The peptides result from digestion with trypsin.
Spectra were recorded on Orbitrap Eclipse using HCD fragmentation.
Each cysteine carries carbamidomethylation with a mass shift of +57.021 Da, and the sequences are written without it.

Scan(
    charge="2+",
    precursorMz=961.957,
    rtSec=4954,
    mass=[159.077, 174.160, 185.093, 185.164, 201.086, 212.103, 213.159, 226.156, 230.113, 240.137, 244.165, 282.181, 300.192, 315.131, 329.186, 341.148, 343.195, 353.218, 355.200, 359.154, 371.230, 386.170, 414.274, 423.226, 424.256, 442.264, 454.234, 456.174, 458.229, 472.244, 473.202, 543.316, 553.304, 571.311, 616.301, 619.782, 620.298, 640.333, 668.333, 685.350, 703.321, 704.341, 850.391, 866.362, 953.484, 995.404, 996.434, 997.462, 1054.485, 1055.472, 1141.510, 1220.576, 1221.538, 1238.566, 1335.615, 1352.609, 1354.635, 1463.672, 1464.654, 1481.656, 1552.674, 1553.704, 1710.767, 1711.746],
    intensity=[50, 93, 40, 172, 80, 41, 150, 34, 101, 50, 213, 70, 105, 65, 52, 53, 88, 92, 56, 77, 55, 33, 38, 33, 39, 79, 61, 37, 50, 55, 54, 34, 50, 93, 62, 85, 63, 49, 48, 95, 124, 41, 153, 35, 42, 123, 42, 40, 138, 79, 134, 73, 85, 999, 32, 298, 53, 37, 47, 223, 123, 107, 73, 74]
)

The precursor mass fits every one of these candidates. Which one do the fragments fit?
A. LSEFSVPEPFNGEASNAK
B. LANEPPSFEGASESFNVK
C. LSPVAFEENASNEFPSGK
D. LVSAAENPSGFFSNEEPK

Option D, LVSAAENPSGFFSNEEPK. b and y ion matches: 0 for A, 0 for B, 0 for C and 20 for D.

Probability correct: 0.99
Peaks accounted for:
244.165,y2+
616.301,y5+
703.321,y6+
850.391,y7+
997.462,y8+
1054.485,y9+
1141.510,y10+
1238.566,y11+
619.782,y11++
1352.609,y12+
1481.656,y13+
1552.674,y14+
1710.767,y16+
213.159,b2+
300.192,b3+
371.230,b4+
442.264,b5+
571.311,b6+
685.350,b7+
1220.576,b12+
226.156,y2-H2O+
355.200,y3-H2O+
1221.538,y11-NH3+
1464.654,y13-NH3+
282.181,b3-H2O+
353.218,b4-H2O+
424.256,b5-H2O+
553.304,b6-H2O+
668.333,b7-NH3+
185.164,a2+
543.316,a6+
159.077,int SA
185.093,int PS
201.086,int AE
212.103,int NP
230.113,int SAA
315.131,int AEN
341.148,int ENP
359.154,int SAAE